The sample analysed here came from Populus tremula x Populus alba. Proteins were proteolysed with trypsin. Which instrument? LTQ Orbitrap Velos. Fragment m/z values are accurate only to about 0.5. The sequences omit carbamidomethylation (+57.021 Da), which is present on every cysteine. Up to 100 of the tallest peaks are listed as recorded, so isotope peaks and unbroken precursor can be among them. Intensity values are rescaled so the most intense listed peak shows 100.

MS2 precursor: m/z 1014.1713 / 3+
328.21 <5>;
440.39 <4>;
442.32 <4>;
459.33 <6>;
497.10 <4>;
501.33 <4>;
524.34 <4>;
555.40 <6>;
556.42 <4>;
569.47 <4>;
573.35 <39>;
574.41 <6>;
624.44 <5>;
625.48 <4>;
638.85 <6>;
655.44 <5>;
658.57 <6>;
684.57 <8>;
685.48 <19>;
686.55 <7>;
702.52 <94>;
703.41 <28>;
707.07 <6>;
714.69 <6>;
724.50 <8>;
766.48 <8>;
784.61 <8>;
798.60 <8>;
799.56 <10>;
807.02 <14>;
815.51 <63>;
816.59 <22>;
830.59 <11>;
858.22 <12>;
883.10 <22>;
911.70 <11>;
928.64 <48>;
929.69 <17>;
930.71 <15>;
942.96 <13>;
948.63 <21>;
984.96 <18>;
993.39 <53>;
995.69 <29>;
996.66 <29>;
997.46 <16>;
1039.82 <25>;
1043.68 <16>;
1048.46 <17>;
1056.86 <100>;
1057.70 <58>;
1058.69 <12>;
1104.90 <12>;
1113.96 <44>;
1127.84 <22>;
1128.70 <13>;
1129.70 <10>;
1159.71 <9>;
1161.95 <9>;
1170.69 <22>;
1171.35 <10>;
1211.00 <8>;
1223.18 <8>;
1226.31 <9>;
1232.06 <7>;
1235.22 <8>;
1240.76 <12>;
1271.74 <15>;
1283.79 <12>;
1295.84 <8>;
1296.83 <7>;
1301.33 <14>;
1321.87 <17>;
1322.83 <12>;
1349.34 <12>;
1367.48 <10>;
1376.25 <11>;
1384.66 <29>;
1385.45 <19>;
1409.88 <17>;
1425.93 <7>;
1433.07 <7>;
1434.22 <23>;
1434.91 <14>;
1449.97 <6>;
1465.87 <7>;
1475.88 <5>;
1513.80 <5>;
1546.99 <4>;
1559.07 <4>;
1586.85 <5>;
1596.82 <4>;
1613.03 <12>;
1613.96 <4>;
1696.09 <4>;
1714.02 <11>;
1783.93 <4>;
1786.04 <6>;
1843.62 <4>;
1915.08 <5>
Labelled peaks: 459.33 y4, 573.35 y5 +N, 702.52 y6 +E, 815.51 y7 +L, 928.64 y8 +L, 1056.86 y10 +GA, 1127.84 y11 +A, 1240.76 y12 +L, 1043.68 b9, 1321.87 b11 +DY, 1465.87 b13 +SG, 1613.03 b14 +F, 807.02 b14 2+, 1714.02 b15 +T, 993.39 b18 2+ +SLA, 1113.96 b21 2+ +GAL, 1384.66 b26 2+, 442.32 y4-NH3, 684.57 y6-H2O, 685.48 y6-NH3, 911.70 y8-NH3, 766.48 b7-NH3, 1783.93 b16-NH3, 948.63 b17-H2O 2+, 1104.90 b21-H2O 2+, 574.41 y5 isotope, 686.55 y6-NH3 isotope, 703.41 y6 isotope, 816.59 y7 isotope, 929.69 y8 isotope, 1057.70 y10 isotope, 1128.70 y11 isotope, 1322.83 b11 isotope, 1613.96 b14 isotope
ID: VVELNNNM(+15.99)IDYSGFTSLAGALLENNAVR
Confidence in the match: high, 99%
Modifications: oxidation on M8
Chemical formula: C131H210N36O45S
Calculated mass: 3039.4972 Da
Explained intensity: 56%
Bonds covered: 14 of 27
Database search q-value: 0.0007